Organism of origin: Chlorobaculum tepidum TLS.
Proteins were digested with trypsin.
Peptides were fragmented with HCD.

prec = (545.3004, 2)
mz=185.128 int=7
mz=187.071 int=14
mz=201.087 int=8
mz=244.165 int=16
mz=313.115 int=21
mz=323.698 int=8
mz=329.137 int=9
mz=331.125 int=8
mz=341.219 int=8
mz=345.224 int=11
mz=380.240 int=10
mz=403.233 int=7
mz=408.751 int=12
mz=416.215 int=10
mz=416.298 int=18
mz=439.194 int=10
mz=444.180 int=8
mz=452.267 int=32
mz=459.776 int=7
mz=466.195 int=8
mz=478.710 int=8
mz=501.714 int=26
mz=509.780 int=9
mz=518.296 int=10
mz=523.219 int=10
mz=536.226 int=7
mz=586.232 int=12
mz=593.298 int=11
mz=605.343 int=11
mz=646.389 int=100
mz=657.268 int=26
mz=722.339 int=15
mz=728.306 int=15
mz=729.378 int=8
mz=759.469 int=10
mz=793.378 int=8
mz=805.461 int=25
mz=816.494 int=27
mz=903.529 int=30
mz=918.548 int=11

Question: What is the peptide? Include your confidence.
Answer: ADSGITELRK [near certain, 99%]

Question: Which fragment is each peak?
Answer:
ion	m/z
y5	646.389
y8^2	452.267
y8	903.529
y7	816.494
b4-18	313.115
y3	416.298
b2	187.071
y7^2	408.751
y6	759.469
y6^2	380.240
y9^2	509.780
b4	331.125
y5^2	323.698

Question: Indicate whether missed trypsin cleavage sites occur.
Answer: Total missed: 1 (after R9).

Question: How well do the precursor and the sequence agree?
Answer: Calculated m/z: 545.2986; error: +3.4 ppm.